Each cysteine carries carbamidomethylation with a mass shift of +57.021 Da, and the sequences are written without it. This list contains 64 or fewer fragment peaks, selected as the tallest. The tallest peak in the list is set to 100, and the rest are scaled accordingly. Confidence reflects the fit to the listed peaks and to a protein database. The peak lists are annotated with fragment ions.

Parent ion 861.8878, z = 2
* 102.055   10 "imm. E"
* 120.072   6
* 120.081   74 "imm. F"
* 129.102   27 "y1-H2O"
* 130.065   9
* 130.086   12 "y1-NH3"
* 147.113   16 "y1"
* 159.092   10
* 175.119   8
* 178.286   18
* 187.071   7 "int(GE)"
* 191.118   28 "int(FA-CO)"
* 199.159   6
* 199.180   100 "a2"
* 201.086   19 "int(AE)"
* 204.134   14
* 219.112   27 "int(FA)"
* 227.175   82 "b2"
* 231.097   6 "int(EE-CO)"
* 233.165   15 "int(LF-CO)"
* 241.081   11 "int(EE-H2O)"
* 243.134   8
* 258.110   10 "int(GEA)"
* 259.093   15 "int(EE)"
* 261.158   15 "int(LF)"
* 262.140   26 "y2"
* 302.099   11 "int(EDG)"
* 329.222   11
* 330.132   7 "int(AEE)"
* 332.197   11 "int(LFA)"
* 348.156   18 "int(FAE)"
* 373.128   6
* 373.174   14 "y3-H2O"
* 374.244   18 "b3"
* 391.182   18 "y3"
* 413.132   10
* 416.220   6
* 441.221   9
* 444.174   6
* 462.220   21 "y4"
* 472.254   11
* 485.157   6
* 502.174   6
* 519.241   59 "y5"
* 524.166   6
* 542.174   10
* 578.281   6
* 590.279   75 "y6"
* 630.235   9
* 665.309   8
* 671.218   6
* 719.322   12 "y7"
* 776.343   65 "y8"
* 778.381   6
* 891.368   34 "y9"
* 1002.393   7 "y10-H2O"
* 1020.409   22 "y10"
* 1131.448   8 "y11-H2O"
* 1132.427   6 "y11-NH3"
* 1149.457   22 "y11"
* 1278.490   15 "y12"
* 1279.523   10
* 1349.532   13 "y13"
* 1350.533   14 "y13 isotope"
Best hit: LLFAEEEDGEAGAEDK
Posterior probability: 99%
Other contenders: none in contention
Mods: none | Elemental formula: C73H111N17O31 | Calculated monoisotopic mass: 1721.7632 Da | Error: -1.2 ppm | Bond coverage: 14 of 15 | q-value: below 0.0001 | Organism: Homo sapiens | Measured neutral mass: 1721.761 Da | Specificity: one end was not made by the enzyme

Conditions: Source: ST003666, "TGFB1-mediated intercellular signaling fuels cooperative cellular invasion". The sample was prepared from Homo sapiens. Experimental condition: material: conditioned medium; strain: follower subpopulation. Proteins were digested with trypsin. The mass spectrometer used was Thermo Orbitrap Fusion Lumos Tribrid, with HCD as the fragmentation method.